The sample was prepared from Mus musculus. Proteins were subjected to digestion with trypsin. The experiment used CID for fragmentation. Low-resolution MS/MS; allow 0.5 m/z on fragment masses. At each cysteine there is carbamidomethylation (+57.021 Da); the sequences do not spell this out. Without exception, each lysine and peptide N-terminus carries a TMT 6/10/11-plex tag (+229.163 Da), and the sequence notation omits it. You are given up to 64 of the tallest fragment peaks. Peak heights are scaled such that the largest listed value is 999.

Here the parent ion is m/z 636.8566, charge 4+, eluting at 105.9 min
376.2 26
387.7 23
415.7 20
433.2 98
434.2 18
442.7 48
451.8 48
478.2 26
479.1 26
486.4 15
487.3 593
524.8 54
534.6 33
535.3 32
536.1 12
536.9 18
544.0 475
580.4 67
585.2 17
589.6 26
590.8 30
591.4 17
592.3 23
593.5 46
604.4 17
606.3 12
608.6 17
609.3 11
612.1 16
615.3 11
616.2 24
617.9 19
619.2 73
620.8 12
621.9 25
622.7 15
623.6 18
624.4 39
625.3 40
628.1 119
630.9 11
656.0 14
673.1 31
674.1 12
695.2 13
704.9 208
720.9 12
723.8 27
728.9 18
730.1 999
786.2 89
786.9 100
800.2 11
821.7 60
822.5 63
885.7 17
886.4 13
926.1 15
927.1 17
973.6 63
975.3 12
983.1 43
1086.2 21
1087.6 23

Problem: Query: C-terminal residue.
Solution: K, that is, lysine.

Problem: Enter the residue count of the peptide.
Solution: It contains 19 residues.

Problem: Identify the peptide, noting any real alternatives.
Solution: ISGWTQALPDMVVSHLFGK, firm, 99%

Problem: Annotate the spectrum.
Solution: 376.2 y1+, 433.2 y2+, 580.4 y3+, 730.1 y11++, 786.2 y12++, 487.3 b3+, 973.6 b7+, 544.0 b8++, 983.1 b16++, 434.2 y2+ M+1

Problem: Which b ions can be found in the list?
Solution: b3, b7, b8 and b16.

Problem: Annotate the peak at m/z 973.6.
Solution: That's b7+ at m/z 973.6, in other words the first 7 residues (ISGWTQA), charge 1+.